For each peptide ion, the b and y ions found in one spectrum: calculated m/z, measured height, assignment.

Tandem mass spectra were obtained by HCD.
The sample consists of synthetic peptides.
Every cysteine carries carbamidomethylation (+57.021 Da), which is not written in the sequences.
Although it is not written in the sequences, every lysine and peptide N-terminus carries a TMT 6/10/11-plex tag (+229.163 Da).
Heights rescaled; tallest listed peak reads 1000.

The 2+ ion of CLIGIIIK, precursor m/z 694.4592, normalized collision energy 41
Mz 376.276; i 550; annotation y(1)
Mz 390.201; i 1000; annotation b(1)
Mz 489.360; i 390; annotation y(2)
Mz 503.285; i 680; annotation b(2)
Mz 602.444; i 290; annotation y(3)
Mz 616.369; i 300; annotation b(3)
Mz 673.390; i 660; annotation b(4)
Mz 715.528; i 70; annotation y(4)
Mz 772.549; i 280; annotation y(5)
Mz 786.474; i 410; annotation b(5)
Mz 885.633; i 110; annotation y(6)
Mz 899.559; i 180; annotation b(6)
Mz 998.718; i 40; annotation y(7)
Mz 1012.643; i 40; annotation b(7)

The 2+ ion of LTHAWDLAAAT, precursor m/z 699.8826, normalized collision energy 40
Mz 120.066; i 20; annotation y(1)
Mz 191.103; i 10; annotation y(2)
Mz 343.254; i 50; annotation b(1)
Mz 419.742; i 70; annotation b(5)++
Mz 444.302; i 100; annotation b(2)
Mz 477.256; i 1000; annotation b(6)++
Mz 533.798; i 80; annotation b(7)++
Mz 569.316; i 30; annotation b(8)++
Mz 581.361; i 160; annotation b(3)
Mz 652.398; i 150; annotation b(4)
Mz 953.504; i 40; annotation b(6)

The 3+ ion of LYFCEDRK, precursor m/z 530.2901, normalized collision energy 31
Mz 266.692; i 770; annotation y(2)++
Mz 324.206; i 1000; annotation y(3)++
Mz 343.254; i 170; annotation b(1)
Mz 376.276; i 240; annotation y(1)
Mz 388.727; i 30; annotation y(4)++
Mz 468.742; i 20; annotation y(5)++
Mz 506.318; i 310; annotation b(2)
Mz 532.377; i 40; annotation y(2)
Mz 542.276; i 90; annotation y(6)++
Mz 607.297; i 80; annotation b(7)++
Mz 623.808; i 360; annotation y(7)++
Mz 647.404; i 10; annotation y(3)
Mz 653.386; i 340; annotation b(3)
Mz 813.417; i 140; annotation b(4)
Mz 942.459; i 380; annotation b(5)
Mz 1057.486; i 300; annotation b(6)
Mz 1083.545; i 10; annotation y(6)
Mz 1246.609; i 10; annotation y(7)

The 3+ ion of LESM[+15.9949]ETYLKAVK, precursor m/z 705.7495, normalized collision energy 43
Mz 343.254; i 820; annotation b(1)
Mz 376.276; i 1000; annotation y(1)
Mz 452.323; i 170; annotation y(4)++
Mz 472.297; i 620; annotation b(2)
Mz 475.344; i 410; annotation y(2)
Mz 508.865; i 120; annotation y(5)++
Mz 546.381; i 620; annotation y(3)
Mz 559.329; i 320; annotation b(3)
Mz 590.397; i 260; annotation y(6)++
Mz 640.921; i 110; annotation y(7)++
Mz 705.442; i 160; annotation y(8)++
Mz 706.364; i 30; annotation b(4)
Mz 835.407; i 20; annotation b(5)
Mz 903.639; i 110; annotation y(4)
Mz 1016.723; i 50; annotation y(5)
Mz 1739.965; i 20; annotation b(11)

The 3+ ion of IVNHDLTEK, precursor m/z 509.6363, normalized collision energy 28
Mz 303.687; i 10; annotation y(3)++
Mz 343.254; i 10; annotation b(1)
Mz 347.216; i 140; annotation b(4)++
Mz 360.229; i 10; annotation y(4)++
Mz 376.276; i 90; annotation y(1)
Mz 404.729; i 1000; annotation b(5)++
Mz 442.323; i 20; annotation b(2)
Mz 461.271; i 220; annotation b(6)++
Mz 486.272; i 30; annotation y(6)++
Mz 505.318; i 130; annotation y(2)
Mz 511.795; i 50; annotation b(7)++
Mz 556.366; i 90; annotation b(3)
Mz 576.317; i 20; annotation b(8)++
Mz 606.366; i 200; annotation y(3)
Mz 693.424; i 10; annotation b(4)
Mz 719.450; i 100; annotation y(4)
Mz 834.477; i 40; annotation y(5)

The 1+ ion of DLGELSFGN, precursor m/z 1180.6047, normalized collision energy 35
Mz 133.061; i 10; annotation y(1)
Mz 190.082; i 30; annotation y(2)
Mz 337.151; i 30; annotation y(3)
Mz 345.197; i 640; annotation b(1)
Mz 424.183; i 10; annotation y(4)
Mz 458.281; i 250; annotation b(2)
Mz 515.303; i 260; annotation b(3)
Mz 644.345; i 1000; annotation b(4)
Mz 757.429; i 350; annotation b(5)
Mz 844.461; i 300; annotation b(6)
Mz 991.530; i 60; annotation b(7)
Mz 1048.551; i 60; annotation b(8)

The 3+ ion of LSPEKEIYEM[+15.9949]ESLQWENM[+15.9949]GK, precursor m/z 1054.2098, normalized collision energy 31
Mz 343.254; i 194; annotation b(1)
Mz 376.276; i 111; annotation y(1)
Mz 430.286; i 167; annotation b(2)
Mz 433.297; i 278; annotation y(2)
Mz 505.252; i 56; annotation y(6)++
Mz 507.323; i 56; annotation b(5)++
Mz 571.845; i 194; annotation b(6)++
Mz 580.333; i 83; annotation y(3)
Mz 628.387; i 250; annotation b(7)++
Mz 656.382; i 56; annotation b(4)
Mz 694.376; i 250; annotation y(4)
Mz 709.918; i 167; annotation b(8)++
Mz 774.440; i 278; annotation b(9)++
Mz 823.418; i 278; annotation y(5)
Mz 847.957; i 56; annotation b(10)++
Mz 912.479; i 167; annotation b(11)++
Mz 955.995; i 139; annotation b(12)++
Mz 1009.497; i 389; annotation y(6)
Mz 1012.537; i 1000; annotation b(13)++
Mz 1076.566; i 278; annotation b(14)++
Mz 1137.556; i 194; annotation y(7)
Mz 1142.682; i 56; annotation b(6)
Mz 1169.606; i 56; annotation b(15)++
Mz 1234.127; i 56; annotation b(16)++
Mz 1250.640; i 56; annotation y(8)
Mz 1255.766; i 56; annotation b(7)
Mz 1291.148; i 28; annotation b(17)++
Mz 1337.672; i 56; annotation y(9)
Mz 1547.872; i 28; annotation b(9)